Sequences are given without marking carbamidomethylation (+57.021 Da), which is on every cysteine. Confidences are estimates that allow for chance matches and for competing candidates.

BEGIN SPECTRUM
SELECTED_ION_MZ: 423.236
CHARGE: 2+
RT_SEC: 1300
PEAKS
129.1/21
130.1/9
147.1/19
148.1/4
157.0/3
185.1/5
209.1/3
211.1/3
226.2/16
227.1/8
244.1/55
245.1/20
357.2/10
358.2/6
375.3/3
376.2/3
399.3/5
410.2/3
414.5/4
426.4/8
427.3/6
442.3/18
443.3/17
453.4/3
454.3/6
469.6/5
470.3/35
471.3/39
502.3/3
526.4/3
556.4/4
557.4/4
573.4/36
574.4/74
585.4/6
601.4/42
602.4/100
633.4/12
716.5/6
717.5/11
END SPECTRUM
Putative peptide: SRMNLPK (very strong, 99%)
Modifications: none; Molecular formula: C35H64N12O10S; Intensity explained: 42%; Protein match: Conserved oligomeric Golgi complex subunit 2 (COG2, Q14746); Residues: 4-10; Protein's organism: Homo sapiens; Order taken from the database: S1-R2, L5-P6
Fragment assignments: y_1 = 147.1, y_3 = 357.2, y_4 = 471.3, y_5 = 602.4, b_3 = 375.3, y_1-H2O = 129.1, y_4-NH3 = 454.3, b_2-H2O or y_2-H2O = 226.2, y_2 or b_2 = 244.1

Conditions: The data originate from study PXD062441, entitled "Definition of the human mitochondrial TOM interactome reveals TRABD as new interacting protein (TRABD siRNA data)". Material from Homo sapiens was analysed. Experimental condition: strain: HEK293 Flp-In T-REx; material: whole cell lysate; medium: SILAC DMEM high glucose with 10% dialyzed FBS; time: 72 h after siRNA transfection; silac mix: TRABD siRNA versus non-targeting siRNA. Cleaved with trypsin. The instrument in this experiment was Orbitrap Ascend; ions were fragmented by HCD. The fragment scans are low resolution (about ±0.5 m/z).